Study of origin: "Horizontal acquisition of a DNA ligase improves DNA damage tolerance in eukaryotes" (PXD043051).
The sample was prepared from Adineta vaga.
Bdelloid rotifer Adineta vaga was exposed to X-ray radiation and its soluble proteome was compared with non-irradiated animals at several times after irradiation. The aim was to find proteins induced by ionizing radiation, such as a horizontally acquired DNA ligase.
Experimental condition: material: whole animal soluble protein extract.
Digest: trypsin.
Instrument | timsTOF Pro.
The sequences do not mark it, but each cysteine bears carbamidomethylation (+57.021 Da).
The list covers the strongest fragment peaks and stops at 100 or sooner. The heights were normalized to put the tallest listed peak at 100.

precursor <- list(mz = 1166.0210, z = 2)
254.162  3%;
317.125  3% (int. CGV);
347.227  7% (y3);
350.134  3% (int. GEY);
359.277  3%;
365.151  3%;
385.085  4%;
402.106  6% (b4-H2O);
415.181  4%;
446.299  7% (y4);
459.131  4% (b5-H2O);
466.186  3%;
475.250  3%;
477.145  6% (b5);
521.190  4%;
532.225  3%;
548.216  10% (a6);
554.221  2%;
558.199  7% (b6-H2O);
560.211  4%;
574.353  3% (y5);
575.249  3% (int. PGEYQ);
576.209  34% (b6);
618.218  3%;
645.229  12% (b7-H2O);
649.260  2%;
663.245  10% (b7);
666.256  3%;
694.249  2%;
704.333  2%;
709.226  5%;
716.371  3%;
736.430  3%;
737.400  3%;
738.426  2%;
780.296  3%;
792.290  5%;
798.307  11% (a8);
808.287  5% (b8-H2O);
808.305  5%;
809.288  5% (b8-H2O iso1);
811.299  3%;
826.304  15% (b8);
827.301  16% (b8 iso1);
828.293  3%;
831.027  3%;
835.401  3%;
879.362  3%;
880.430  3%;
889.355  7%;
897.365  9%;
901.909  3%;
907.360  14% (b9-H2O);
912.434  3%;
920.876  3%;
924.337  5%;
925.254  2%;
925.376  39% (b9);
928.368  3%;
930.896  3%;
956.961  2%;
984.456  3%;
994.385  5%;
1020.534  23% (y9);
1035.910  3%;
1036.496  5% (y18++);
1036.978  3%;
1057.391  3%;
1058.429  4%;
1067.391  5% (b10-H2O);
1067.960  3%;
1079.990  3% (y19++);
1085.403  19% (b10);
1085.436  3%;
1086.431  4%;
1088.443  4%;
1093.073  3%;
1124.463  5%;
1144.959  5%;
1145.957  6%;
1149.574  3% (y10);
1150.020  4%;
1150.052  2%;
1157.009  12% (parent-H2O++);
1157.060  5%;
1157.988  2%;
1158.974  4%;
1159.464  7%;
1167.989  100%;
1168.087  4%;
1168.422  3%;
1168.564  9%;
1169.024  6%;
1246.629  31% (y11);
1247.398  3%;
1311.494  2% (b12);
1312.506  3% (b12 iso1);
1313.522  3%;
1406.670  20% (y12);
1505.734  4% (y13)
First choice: DGSCGVSYVCPEPGEYQVSIK
Confidence: 99%
Formula: C99H151N25O36S2 | Precursor mass error: +3.4 ppm | Cleavages seen: 13 of 20 | Stretches of unproven order: D1-G2, C4-G5, P13-Y16, S19-K21